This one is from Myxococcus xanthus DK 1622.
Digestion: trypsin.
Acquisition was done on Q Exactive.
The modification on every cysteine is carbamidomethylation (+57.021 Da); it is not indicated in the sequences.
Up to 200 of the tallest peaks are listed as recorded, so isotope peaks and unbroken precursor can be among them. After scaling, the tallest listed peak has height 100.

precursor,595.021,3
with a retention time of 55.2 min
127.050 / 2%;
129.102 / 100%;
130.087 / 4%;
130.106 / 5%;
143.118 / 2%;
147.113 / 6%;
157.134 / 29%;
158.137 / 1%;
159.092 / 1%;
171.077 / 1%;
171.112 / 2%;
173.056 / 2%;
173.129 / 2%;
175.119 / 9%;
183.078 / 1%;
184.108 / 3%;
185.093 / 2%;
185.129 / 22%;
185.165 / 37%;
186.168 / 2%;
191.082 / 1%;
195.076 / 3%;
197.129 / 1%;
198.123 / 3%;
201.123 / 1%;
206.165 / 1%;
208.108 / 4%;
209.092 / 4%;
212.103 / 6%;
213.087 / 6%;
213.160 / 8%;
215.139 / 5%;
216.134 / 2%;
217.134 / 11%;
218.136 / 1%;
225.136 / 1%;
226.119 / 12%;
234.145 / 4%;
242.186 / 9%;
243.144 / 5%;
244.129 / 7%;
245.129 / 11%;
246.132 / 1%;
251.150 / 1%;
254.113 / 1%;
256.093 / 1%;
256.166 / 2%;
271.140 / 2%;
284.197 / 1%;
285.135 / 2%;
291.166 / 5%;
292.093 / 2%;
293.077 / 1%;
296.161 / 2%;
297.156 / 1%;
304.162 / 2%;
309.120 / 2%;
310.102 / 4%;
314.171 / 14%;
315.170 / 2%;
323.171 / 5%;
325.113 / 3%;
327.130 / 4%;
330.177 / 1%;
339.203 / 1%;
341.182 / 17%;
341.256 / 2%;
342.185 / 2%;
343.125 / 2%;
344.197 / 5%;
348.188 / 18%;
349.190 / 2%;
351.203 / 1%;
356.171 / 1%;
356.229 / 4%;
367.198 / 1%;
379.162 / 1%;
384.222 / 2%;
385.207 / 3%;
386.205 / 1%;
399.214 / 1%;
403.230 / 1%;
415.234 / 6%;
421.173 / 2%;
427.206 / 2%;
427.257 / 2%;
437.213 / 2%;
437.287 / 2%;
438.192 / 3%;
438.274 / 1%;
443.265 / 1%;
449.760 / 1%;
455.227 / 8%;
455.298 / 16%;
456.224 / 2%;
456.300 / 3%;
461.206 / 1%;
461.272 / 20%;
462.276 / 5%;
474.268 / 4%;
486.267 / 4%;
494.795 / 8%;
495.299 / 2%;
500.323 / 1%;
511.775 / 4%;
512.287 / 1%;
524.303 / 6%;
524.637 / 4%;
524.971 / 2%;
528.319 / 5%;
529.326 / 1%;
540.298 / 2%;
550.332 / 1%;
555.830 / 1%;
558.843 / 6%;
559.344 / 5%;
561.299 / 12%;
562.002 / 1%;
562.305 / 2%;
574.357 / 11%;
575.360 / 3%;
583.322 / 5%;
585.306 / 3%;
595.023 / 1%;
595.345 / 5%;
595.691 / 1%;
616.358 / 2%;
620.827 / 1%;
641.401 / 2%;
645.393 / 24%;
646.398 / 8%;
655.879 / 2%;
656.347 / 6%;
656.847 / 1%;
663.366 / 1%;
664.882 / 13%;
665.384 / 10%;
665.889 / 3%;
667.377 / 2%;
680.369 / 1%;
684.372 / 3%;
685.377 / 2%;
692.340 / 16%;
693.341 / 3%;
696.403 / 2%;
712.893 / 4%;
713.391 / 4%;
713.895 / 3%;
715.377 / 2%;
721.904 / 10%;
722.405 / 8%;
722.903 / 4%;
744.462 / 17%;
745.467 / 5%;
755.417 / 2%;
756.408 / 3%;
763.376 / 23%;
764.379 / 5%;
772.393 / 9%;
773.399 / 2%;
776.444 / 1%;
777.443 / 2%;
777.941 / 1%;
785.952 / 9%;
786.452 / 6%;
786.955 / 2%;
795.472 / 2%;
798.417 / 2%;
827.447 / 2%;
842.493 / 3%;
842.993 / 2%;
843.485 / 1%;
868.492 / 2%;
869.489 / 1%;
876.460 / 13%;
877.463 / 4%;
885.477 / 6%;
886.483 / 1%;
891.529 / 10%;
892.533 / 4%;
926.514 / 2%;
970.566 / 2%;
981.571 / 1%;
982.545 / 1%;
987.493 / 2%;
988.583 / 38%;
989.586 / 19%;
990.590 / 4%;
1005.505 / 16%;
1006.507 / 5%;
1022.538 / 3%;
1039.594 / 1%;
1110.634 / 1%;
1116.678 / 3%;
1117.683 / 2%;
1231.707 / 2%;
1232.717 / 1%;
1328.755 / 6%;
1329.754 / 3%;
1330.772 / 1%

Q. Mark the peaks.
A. 147.11 = y1+ +K, 234.15 = y2+ +S, 291.17 = y3+ +G, 348.19 = y4+ +G, 461.27 = y5+ +L, 574.36 = y6+ +I, 645.39 = y7+ +A, 744.46 = y8+ +V, 891.53 = y9+ +F, 988.58 = y10+ +P, 494.80 = y10++, 1116.68 = y11+ +K, 558.84 = y11++, 1231.71 = y12+ +D, 616.36 = y12++, 1328.76 = y13+ +P, 664.88 = y13++, 721.90 = y14++ +N, 785.95 = y15++ +K, 524.30 = y15+++, 842.49 = y16++ +L, 562.00 = y16+++, 213.16 = b2+ +VL, 341.26 = b3+ +K, 455.30 = b4+ +N, 667.38 = b6+ +PD, 795.47 = b7+ +K, 1039.59 = b9+ +PF, 129.10 = y1-H2O+, 130.09 = y1-NH3+, 216.13 = y2-H2O+, 330.18 = y4-H2O+, 443.27 = y5-H2O+, 970.57 = y10-H2O+, 550.33 = y11-NH3++, 655.88 = y13-H2O++, 712.89 = y14-H2O++, 713.39 = y14-NH3++, 777.44 = y15-NH3++, 437.29 = b4-H2O+, 438.27 = b4-NH3+, 185.17 = a2+, 595.02 = p+++, 284.20 = VAI internal, 327.13 = NPD internal, 341.18 = PDK internal, 344.20 = PFV internal, 356.23 = LKN internal, 415.23 = PFVA internal, 455.23 = KNPD internal, 528.32 = PFVAI internal, 585.31 = PDKPF internal, 641.40 = PFVAIL internal, 684.37 = PDKPFV internal, 130.11 = y1-H2O+ iso1, 186.17 = a2+ iso1, 342.19 = PDK internal iso1, 349.19 = y4+ iso1, 456.30 = b4+ iso1, 462.28 = y5+ iso1, 495.30 = y10++ iso1, 524.64 = y15+++ iso1, 524.97 = y15+++ iso2, 529.33 = PFVAI internal iso1, 559.34 = y11++ iso1, 575.36 = y6+ iso1, 646.40 = y7+ iso1, 665.38 = y13++ iso1, 665.89 = y13++ iso2, 685.38 = PDKPFV internal iso1, 713.90 = y14-NH3++ iso1, 722.41 = y14++ iso1, 722.90 = y14++ iso2, 745.47 = y8+ iso1, 777.94 = y15-NH3++ iso1, 786.45 = y15++ iso1, 786.96 = y15++ iso2, 842.99 = y16++ iso1, 892.53 = y9+ iso1, 989.59 = y10+ iso1, 990.59 = y10+ iso2, 1117.68 = y11+ iso1, 1232.72 = y12+ iso1, 1329.75 = y13+ iso1

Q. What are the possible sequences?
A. VLKNPDKPFVAILGGSK (firm)
Apparently also in the isolation window: AIELAMSAVER (2+), giving 175.12 = y1+, 185.13 = b2+, 304.16 = y2+, 314.17 = b3+, 403.23 = y3+, 427.26 = b4+, 474.27 = y4+, 561.30 = y5+, 692.34 = y6+, 763.38 = y7+, 876.46 = y8+, 1005.51 = y9+